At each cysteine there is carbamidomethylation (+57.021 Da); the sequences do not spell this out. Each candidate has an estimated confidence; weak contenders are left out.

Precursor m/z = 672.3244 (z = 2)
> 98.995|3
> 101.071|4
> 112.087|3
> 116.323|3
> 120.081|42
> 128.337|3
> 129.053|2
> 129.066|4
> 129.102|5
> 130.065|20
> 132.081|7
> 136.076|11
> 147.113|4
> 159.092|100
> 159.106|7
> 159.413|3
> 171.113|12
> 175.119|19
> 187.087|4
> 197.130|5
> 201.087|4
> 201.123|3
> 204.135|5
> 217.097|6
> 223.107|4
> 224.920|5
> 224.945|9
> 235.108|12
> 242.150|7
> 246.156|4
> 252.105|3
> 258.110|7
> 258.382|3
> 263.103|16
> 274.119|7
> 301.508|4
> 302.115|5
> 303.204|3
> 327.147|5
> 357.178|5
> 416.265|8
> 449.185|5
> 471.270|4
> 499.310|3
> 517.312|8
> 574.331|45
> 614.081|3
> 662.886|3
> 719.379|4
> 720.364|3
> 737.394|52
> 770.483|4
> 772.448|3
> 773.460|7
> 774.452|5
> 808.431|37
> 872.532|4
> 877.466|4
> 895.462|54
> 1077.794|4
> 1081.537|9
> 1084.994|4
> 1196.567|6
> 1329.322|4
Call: FDWSAYGTGLAR, 99%
Modified residues: none; Formula: C62H86N16O18; Precursor mass error: +2.7 ppm; Matched intensity: 71%; Bonds covered: 10 of 11; Precursor neutral mass: 1342.634 Da
Matched peaks:
* 175.119 = y1
* 246.156 = y2
* 416.265 = y4
* 517.312 = y5
* 574.331 = y6
* 737.394 = y7
* 808.431 = y8
* 895.462 = y9
* 1081.537 = y10
* 1196.567 = y11
* 263.103 = b2
* 449.185 = b3
* 719.379 = y7-H2O
* 720.364 = y7-NH3
* 235.108 = a2
* 171.113 = int(GL)
* 242.150 = int(GLA)
* 274.119 = int(WS)
* 302.115 = int(DW)
* 112.087 = imm(R-NH3)
* 120.081 = imm(F)
* 136.076 = imm(Y)
* 159.092 = imm(W)

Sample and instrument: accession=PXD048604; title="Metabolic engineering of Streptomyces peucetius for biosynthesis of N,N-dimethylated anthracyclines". The sample originates from Streptomyces peucetius subsp. caesius. Protein cleavage by trypsin. The instrument was Q Exactive HF, and the fragmentation method was HCD.